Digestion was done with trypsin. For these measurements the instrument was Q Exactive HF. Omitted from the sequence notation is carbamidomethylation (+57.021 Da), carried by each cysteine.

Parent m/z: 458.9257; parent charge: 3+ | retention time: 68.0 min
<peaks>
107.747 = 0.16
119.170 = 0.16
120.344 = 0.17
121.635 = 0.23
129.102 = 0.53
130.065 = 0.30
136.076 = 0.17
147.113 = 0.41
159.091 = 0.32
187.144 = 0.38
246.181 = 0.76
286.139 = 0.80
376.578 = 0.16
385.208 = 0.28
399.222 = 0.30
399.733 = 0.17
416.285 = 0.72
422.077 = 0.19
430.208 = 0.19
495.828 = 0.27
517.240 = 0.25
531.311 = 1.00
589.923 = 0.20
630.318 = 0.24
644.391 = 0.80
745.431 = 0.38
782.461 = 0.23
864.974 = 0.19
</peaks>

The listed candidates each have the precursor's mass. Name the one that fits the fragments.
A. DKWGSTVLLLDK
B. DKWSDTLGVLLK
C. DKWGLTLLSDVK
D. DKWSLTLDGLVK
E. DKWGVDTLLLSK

Best fit: D

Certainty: 0.99
Matched peaks: y1-H2O at 129.10; y1 at 147.11; immonium W at 159.09; y2 at 246.18; int. LDG at 286.14; int. DGLV at 385.21; int. LDGL at 399.22; y4 at 416.29; b3 at 430.21; b4 at 517.24; y5 at 531.31; b5 at 630.32; y6 at 644.39; y7 at 745.43